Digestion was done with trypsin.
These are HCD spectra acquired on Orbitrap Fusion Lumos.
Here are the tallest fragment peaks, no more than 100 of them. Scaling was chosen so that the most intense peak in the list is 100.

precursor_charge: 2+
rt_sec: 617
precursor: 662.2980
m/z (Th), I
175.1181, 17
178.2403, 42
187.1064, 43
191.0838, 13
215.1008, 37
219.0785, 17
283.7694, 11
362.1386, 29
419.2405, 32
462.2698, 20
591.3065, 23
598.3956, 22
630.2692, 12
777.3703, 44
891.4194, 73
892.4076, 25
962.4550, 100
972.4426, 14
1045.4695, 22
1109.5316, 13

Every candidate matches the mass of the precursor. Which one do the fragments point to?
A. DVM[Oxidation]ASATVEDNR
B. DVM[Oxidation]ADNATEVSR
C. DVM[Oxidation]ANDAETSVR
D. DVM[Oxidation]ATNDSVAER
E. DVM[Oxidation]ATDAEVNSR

It's C: DVM[Oxidation]ANDAETSVR.

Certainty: 99%
Fragment matches:
175.1181,y1
187.1064,a2
191.0838,internal-M[Oxidation]A-CO
215.1008,b2
219.0785,internal-M[Oxidation]A
362.1386,b3
462.2698,y4
591.3065,y5
777.3703,y7
891.4194,y8
962.4550,y9